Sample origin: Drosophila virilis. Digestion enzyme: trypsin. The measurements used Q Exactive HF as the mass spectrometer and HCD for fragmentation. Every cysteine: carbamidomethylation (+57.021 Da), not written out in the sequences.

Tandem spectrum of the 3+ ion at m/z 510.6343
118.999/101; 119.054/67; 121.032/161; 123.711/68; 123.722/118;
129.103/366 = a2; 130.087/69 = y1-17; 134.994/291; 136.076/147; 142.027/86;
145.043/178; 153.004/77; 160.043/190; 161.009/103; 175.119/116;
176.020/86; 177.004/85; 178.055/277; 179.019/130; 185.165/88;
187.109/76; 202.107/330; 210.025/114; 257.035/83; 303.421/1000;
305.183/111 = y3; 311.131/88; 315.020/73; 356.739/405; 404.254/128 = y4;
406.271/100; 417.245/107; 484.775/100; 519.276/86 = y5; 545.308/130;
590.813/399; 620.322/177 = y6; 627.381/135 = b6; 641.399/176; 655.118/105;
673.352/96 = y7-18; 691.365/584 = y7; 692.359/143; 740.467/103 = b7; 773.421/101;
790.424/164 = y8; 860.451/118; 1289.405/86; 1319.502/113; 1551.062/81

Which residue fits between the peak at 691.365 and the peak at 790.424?
Subtraction gives 99.059, which matches the residue mass of valine (V) (99.068).

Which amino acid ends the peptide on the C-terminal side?
Lysine (K)

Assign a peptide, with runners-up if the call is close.
#1 VGKKDVLVATDVASK, 99%

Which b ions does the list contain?
b6 and b7.